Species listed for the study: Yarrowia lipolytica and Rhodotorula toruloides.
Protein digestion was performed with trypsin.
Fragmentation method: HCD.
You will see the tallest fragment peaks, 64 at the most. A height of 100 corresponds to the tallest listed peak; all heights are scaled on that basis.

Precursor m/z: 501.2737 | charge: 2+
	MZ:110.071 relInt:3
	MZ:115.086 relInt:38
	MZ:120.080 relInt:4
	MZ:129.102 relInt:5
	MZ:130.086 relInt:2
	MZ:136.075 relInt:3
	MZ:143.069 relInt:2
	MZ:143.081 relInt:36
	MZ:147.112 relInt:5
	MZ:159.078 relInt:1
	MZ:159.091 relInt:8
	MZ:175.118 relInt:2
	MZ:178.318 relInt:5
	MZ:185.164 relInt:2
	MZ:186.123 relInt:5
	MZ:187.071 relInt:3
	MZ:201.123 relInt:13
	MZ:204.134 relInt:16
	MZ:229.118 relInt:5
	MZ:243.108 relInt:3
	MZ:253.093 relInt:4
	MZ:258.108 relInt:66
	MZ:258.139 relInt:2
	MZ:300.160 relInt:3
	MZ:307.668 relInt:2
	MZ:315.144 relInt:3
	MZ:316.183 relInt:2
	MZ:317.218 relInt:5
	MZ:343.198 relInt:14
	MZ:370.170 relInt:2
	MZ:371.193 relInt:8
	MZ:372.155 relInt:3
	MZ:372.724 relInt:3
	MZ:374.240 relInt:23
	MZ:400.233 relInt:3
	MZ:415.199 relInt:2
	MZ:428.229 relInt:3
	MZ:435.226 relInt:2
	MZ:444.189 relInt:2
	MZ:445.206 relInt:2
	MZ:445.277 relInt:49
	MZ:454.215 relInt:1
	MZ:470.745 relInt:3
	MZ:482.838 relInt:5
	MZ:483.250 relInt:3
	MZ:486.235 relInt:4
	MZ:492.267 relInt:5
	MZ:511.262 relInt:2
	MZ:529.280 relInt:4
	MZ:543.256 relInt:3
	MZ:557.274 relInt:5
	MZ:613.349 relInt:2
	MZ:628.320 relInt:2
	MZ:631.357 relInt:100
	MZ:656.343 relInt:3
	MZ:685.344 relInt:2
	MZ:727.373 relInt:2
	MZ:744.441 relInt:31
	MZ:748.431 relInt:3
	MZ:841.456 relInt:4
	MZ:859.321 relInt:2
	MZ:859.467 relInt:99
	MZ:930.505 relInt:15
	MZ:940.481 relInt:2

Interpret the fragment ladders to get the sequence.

The precursor m/z of 501.2737 at charge 2+ translates to a neutral mass of 1000.533 Da.

y ladder as read from the C-terminus, with water plus a proton (19.018) as the base:
y1 147.112: +128.094 = K
y2 204.134: +57.022 = G
y3 317.218: +113.084 = L/I
y4 374.240: +57.022 = G
y5 445.277: +71.037 = A
y6 631.357: +186.080 = W
y7 744.441: +113.084 = L/I
y8 859.467: +115.026 = D
y9 930.505: +71.038 = A
Delta mass, final y ion to intact peptide (MH+): 71.04 = A

b ladder as read from the N-terminus, with a proton (1.007) as the base:
b2 143.081: +142.074 = a gap consistent with A + A
b3 258.108: +115.027 = D
b4 371.193: +113.085 = L/I
b5 557.274: +186.081 = W

The assignment is AADLWAGLGK, and calculation gives its mass as 1000.534 Da. Caveat: nothing in these steps tells L from I.

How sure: 0.99
What each peak is:
ion	m/z
y1	147.112
y2	204.134
y3	317.218
y4	374.240
y5	445.277
y6	631.357
y6^2+	316.183
y7	744.441
y7^2+	372.724
y8	859.467
y9	930.505
b2	143.081
b3	258.108
b4	371.193
b5	557.274
y1-H2O	129.102
y1-NH3	130.086
y2-H2O	186.123
y6-NH3^2+	307.668
y8-H2O	841.456
a2	115.086
a4	343.198
a5	529.280
precursor-H2O^2+	492.267
int(AD-CO)	159.078
int(AD)	187.071
int(DL-CO)	201.123
int(DL)	229.118
int(WAG)	315.144
int(DLW)	415.199
int(LWAG)	428.229
int(ADLW)	486.235
imm(W)	159.091